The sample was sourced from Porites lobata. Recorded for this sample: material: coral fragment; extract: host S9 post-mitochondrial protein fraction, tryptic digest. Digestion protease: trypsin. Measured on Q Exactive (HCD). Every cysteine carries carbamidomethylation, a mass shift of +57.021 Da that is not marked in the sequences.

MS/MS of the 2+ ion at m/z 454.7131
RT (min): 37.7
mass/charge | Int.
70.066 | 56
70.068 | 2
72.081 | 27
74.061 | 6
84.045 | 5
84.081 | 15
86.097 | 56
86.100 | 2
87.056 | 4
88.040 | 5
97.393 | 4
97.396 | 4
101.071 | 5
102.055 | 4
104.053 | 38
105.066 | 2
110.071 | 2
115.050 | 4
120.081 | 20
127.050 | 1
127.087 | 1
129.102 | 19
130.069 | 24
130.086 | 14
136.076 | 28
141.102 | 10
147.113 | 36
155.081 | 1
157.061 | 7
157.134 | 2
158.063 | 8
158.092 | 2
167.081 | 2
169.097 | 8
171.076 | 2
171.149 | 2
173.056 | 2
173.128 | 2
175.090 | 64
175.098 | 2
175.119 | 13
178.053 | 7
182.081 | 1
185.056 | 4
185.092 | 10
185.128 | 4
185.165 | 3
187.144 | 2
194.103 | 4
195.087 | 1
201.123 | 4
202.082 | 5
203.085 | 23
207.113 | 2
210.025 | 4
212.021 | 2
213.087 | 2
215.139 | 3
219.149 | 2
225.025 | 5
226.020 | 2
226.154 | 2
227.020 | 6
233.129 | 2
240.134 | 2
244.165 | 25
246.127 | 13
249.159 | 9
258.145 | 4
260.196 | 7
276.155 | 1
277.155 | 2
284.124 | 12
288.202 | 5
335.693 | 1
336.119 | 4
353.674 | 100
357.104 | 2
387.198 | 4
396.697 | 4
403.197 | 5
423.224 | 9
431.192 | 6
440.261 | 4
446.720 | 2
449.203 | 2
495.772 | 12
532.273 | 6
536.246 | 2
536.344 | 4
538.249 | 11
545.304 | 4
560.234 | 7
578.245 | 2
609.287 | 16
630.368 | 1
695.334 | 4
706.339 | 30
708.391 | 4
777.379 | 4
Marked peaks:
m/z 147.11: y1
m/z 276.16: y2
m/z 423.22: y3
m/z 538.25: y4
m/z 609.29: y5
m/z 706.34: y6
m/z 353.67: y6++
m/z 777.38: y7
m/z 203.09: b2
m/z 129.10: y1-H2O
m/z 130.09: y1-NH3
m/z 258.15: y2-H2O
m/z 175.09: a2
m/z 141.10: int AP-CO
m/z 169.10: int AP
m/z 240.13: int APA
m/z 284.12: int PAD
m/z 431.19: int PADF
m/z 560.23: int PADFE
m/z 70.07: imm. P
m/z 84.05: imm. E-H2O
m/z 84.08: imm. K-NH3
m/z 88.04: imm. D
m/z 102.06: imm. E
m/z 104.05: imm. M
m/z 120.08: imm. F
Candidate sequences:
  MAPADFEK (confident, 99%)
Modified residues: none | Calculated monoisotopic mass: 907.4110 Da | Share of listed intensity explained: 55% | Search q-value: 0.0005 | Protein: E1 ubiquitin-activating enzyme (PLOB_00023557, A0ABN8NMJ7) | Protein positions: 543-550 | Organism: Porites lobata | Stretches of unproven order: none